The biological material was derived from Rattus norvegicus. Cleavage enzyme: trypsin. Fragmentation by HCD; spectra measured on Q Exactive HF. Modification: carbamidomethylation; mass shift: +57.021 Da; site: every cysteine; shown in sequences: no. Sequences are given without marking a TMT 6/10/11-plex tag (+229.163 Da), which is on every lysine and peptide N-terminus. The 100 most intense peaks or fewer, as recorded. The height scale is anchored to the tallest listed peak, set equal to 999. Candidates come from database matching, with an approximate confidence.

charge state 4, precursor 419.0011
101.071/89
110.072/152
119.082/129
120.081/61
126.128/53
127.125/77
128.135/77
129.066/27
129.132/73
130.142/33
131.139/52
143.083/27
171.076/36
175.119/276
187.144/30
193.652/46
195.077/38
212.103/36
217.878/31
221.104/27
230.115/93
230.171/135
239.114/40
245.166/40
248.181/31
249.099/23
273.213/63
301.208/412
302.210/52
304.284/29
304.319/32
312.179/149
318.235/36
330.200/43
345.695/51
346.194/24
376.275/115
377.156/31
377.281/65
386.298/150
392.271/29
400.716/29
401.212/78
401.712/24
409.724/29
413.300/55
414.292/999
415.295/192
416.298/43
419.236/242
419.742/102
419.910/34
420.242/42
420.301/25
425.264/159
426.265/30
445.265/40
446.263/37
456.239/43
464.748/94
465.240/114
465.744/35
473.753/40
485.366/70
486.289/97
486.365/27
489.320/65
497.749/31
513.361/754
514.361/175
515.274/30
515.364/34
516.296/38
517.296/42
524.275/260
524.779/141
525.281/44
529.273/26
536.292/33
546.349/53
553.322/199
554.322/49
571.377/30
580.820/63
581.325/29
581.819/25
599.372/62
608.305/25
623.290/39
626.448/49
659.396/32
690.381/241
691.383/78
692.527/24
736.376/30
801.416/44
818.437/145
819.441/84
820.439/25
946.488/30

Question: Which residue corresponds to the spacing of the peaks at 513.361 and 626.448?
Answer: The match is leucine or isoleucine (L/I): gap 113.087, residue mass 113.084.

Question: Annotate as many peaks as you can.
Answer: b2 414.292, b3 513.361, b1 301.208, y1 175.119, y8 2+ 524.275, y5 690.381, y4 553.322, b2 isotope 415.295, b3 isotope 514.361, y3 425.264, immonium H 110.072, a2 386.298, y2 312.179, y6 818.437, y8 2+ isotope 524.779, whole tag 230.171, y7-NH3 2+ 465.240, internal TQ 230.115, immonium Q 101.071, y6 isotope 819.441, y5 isotope 691.383, y6-NH3 2+ 401.212, reporter ion 127.125, reporter ion 128.135, reporter ion 129.132, a3 485.366, a1 273.213, y9 2+ 580.820, reporter ion 126.128, b1 isotope 302.210, reporter ion 131.139, y5 2+ 345.695, y4 isotope 554.322, b4 626.448, y8 2+ 2nd isotope 525.281, y6-NH3 801.416, b2 2nd isotope 416.298, y7 2+ 473.753, internal TQ-H2O 212.103, y7-NH3 2+ isotope 465.744, b3 2nd isotope 515.364, reporter ion 130.142, y4-NH3 536.292, y3 isotope 426.265, y8-H2O 2+ 515.274, y6 2+ 409.724, y9 2+ isotope 581.325, y6 2nd isotope 820.439, y5 2+ isotope 346.194, y6-NH3 2+ isotope 401.712

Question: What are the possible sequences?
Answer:
  AIVITQQHQIHR (99%)